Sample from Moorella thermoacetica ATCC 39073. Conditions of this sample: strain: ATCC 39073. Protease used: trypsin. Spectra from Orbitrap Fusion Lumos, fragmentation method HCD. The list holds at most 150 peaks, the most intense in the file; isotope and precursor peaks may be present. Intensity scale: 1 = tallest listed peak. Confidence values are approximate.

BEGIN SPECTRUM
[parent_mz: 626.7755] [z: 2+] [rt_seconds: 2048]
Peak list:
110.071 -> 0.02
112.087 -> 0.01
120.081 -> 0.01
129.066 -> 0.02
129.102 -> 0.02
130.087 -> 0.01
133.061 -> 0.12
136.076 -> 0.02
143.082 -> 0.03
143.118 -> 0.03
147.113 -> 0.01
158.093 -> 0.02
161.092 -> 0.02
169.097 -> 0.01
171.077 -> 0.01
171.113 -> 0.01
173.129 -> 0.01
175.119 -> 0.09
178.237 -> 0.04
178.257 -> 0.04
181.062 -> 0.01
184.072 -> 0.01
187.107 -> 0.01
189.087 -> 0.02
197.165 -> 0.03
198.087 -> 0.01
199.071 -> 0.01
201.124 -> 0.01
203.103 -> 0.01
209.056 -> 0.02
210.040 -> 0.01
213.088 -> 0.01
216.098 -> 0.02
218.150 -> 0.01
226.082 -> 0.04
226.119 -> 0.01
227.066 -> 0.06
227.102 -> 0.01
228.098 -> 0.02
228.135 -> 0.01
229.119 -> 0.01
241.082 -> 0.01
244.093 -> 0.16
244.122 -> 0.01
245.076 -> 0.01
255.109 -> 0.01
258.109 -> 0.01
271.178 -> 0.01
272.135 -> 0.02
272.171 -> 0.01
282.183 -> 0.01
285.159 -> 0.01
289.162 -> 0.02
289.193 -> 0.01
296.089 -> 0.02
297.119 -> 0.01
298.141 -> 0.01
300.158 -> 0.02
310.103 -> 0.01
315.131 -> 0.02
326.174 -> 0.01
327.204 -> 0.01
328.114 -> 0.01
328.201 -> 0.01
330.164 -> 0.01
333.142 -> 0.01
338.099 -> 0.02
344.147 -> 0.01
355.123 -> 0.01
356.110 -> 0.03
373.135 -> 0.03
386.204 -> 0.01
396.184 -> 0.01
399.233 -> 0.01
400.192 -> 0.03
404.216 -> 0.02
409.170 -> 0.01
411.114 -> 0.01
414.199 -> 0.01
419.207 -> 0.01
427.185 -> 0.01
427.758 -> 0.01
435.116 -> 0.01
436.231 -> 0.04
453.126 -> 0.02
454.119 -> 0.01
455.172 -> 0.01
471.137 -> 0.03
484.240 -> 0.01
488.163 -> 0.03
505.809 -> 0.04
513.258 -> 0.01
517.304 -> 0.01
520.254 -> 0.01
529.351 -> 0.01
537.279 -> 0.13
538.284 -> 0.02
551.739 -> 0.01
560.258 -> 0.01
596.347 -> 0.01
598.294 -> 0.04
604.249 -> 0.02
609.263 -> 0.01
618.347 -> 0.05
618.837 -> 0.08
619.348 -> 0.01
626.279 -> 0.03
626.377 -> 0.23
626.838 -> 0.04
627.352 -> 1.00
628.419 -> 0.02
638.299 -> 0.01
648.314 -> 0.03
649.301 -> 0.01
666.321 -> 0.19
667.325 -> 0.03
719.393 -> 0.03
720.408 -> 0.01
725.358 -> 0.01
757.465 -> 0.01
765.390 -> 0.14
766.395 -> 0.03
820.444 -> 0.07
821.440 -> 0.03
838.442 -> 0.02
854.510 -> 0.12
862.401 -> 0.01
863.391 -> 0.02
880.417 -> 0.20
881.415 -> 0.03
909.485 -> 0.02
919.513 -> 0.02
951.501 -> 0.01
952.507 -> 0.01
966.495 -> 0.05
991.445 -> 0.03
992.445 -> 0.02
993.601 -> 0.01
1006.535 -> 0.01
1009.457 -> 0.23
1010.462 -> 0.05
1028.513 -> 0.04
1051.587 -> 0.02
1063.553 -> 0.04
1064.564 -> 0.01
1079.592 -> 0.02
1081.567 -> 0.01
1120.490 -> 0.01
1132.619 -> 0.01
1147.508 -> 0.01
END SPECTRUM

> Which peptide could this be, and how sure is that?
DQEDVETFNR (prob. 99%)

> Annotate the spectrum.
112.087 → imm. R-NH3
120.081 → imm. F
158.093 → y1-NH3
175.119 → y1
201.124 → int. VE-CO
216.098 → a2
226.082 → b2-H2O
227.066 → b2-NH3
229.119 → int. VE
244.093 → b2
245.076 → int. ED
258.109 → int. QE
272.135 → y2-NH3
289.162 → y2
330.164 → int. VET
344.147 → int. EDV
355.123 → b3-H2O
356.110 → b3-NH3
373.135 → b3
419.207 → y3-NH3
436.231 → y3
471.137 → b4-NH3
488.163 → b4
520.254 → y4-NH3
537.279 → y4
538.284 → y4 13C
560.258 → y9-H2O²⁺
648.314 → y5-H2O
649.301 → y5-NH3
666.321 → y5
667.325 → y5 13C
765.390 → y6
766.395 → y6 13C
862.401 → y7-H2O
863.391 → y7-NH3
880.417 → y7
881.415 → y7 13C
991.445 → y8-H2O
992.445 → y8-H2O 13C
1009.457 → y8
1010.462 → y8 13C
1120.490 → y9-NH3
Further peaks fit a co-eluting peptide: STGSVTTTIDAAK/2 at m/z 626.33, with y1 147.113, b2 189.087, y2 218.150, b4 333.142, y4 404.216, y6 618.347, y7 719.393, y8 820.444, y9 919.513